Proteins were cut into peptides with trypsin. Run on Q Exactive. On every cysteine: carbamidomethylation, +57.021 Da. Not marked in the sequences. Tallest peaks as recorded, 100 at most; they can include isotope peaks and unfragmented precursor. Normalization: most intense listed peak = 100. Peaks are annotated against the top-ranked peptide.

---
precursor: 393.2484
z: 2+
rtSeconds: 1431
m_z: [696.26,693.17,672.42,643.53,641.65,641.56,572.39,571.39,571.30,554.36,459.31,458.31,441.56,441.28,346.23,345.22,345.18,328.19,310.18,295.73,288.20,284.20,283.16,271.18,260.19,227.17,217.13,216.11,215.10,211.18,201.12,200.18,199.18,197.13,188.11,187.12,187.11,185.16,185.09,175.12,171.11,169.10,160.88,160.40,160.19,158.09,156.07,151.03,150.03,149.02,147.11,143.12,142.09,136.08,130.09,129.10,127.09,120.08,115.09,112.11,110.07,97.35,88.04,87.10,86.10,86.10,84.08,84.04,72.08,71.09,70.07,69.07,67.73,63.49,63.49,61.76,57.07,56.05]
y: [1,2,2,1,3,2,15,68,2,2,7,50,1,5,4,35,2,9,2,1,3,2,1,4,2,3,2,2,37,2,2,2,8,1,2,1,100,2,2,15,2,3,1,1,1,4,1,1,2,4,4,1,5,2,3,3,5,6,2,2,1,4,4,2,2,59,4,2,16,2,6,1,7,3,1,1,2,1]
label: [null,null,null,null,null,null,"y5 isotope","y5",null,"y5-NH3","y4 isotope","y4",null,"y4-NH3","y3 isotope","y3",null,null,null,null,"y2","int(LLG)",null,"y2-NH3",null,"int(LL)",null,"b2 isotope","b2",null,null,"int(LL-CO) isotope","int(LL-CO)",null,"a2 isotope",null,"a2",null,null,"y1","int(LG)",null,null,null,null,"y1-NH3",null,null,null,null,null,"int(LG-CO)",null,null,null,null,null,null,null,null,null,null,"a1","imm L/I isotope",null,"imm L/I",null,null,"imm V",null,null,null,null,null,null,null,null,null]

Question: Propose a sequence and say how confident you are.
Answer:
* DVLLGLR	0.99